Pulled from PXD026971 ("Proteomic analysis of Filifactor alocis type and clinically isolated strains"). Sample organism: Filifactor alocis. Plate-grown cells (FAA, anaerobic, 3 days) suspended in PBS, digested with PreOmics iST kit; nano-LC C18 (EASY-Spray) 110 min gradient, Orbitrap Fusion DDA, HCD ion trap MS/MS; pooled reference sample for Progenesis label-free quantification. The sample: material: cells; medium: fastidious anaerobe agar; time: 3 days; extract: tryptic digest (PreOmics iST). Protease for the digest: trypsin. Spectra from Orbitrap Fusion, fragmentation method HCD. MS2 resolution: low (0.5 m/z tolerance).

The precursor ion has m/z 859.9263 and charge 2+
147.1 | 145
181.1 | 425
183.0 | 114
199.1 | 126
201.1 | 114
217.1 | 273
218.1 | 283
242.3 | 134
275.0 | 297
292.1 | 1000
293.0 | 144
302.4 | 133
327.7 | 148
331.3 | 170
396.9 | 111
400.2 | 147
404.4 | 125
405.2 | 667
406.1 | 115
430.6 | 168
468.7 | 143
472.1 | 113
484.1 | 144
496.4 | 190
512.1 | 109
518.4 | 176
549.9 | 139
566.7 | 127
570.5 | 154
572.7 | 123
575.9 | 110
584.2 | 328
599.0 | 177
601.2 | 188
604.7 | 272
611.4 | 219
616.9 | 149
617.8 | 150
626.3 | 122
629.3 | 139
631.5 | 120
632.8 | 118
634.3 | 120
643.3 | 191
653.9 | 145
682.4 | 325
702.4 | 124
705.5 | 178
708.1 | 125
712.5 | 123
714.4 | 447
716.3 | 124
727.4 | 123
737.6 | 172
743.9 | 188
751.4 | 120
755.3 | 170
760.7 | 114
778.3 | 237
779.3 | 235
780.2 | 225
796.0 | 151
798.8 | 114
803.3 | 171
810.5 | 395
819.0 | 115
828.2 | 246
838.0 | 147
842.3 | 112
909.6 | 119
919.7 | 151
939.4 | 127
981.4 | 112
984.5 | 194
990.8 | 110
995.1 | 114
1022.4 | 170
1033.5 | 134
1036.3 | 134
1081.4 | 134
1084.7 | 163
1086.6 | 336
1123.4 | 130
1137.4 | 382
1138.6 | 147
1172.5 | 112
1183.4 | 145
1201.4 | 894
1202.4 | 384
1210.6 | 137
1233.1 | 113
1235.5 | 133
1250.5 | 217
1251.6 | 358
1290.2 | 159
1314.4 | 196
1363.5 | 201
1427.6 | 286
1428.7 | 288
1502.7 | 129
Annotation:
y1 147.1
y2 218.1
y3 331.3
y7 810.5
y8 939.4
y9 1086.6
y10 1201.4
y10^2+ 601.2
y11 1314.4
y12 1427.6
y12^2+ 714.4
b2 292.1
b3 405.2
b4 518.4
b2-17 275.0
b3 M+1 406.1
y10 M+1 1202.4
y12 M+1 1428.7
Likeliest peptide: YQLIDM[Oxidation]ENEHVLAK
Estimated confidence: 0.99
Mods: oxidation on M6
Formula: C75H119N19O25S
Error: +2.0 ppm
Bond coverage: 9 of 13
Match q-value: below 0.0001
Taxon: Filifactor alocis
Order not shown by the fragments: Y1-Q2, N8-V11